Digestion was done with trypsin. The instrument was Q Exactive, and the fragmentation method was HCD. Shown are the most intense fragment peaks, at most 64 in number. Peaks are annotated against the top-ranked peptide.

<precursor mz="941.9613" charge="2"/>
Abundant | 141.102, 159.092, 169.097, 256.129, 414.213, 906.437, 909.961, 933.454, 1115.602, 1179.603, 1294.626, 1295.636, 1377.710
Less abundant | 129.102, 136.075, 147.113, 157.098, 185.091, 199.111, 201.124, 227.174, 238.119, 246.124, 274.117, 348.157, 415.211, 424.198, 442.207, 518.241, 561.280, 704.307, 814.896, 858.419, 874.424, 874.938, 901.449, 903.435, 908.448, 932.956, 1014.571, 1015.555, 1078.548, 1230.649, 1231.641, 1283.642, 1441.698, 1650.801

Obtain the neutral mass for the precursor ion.
That works out to 1881.908 Da: (m/z − 1.00728) × 2.

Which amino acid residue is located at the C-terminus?
K, that is, lysine.

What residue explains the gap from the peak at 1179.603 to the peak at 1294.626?
The gap equals 115.023 and corresponds to aspartate (D), which has a residue mass of 115.027.

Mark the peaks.
147.113 y1 +K; 908.448 y7; 1078.548 y9 +GL; 1179.603 y10 +T; 1294.626 y11 +D; 1441.698 y12 +F; 906.437 y15 2+ +PSW; 169.097 b2 +AP; 256.129 b3 +S; 442.207 b4 +W; 704.307 b6 +FD; 129.102 y1-H2O; 1115.602 y10-CH4SO; 1650.801 y14-CH4SO; 238.119 b3-H2O; 424.198 b4-H2O; 141.102 a2; 414.213 a4; 932.956 precursor-H2O 2+; 157.098 internal-PS-CO; 185.091 internal-PS; 201.124 internal-LS; 246.124 internal-SW-CO; 274.117 internal-SW; 518.241 internal-PSWF; 159.092 Imm-W; 1295.636 y11 iso1

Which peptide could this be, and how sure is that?
APSWFDTGLSEM(ox)RLEK
Est. probability: 99%

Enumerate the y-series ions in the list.
y1, y7, y9, y10, y11, y12 and y15.

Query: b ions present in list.
b2, b3, b4 and b6.